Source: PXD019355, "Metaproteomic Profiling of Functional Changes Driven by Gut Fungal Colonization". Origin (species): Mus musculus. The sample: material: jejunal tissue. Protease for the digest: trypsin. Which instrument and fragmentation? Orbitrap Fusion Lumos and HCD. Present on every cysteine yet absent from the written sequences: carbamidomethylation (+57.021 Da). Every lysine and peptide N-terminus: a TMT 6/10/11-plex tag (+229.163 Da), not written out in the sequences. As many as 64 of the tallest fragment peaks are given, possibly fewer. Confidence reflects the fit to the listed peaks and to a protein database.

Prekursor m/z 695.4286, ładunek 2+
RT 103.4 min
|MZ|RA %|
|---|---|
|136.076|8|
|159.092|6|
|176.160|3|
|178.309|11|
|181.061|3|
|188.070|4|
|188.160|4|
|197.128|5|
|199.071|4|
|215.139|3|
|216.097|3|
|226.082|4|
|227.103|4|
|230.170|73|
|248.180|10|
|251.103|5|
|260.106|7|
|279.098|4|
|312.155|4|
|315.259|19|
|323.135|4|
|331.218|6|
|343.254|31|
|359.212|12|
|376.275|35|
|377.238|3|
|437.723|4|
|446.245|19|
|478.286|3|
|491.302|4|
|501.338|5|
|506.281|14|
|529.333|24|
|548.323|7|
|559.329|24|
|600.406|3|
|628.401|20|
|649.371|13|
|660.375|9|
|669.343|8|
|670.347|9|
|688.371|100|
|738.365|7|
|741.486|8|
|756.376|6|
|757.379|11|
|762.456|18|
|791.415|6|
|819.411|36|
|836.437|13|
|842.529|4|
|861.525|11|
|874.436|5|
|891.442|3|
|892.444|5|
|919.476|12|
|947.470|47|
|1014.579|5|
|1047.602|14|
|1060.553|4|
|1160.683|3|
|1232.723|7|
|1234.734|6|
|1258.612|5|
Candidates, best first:
- IWVLTGDK, high
- LWVLTGDK, very low
I/L variants: identical fragment masses.
Elemental formula: C60[13C]8H110N12[15N]2O16
Theoretical neutral mass: 1388.8433 Da
Mass error: -0.5 ppm
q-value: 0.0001
Observed mass: 1388.843 Da
Interpreted peaks under the best match: W immonium = 159.09 | whole tag = 230.17 | a1 = 315.26 | b1 = 343.25 | y1 = 376.28 | y2 = 491.30 | a2 = 501.34 | b2 = 529.33 | y3 = 548.32 | a3 = 600.41 | b3 = 628.40 | y4 = 649.37 | b4 = 741.49 | y5 = 762.46 | b5 = 842.53 | y6 = 861.53 | b7 = 1014.58 | y7 = 1047.60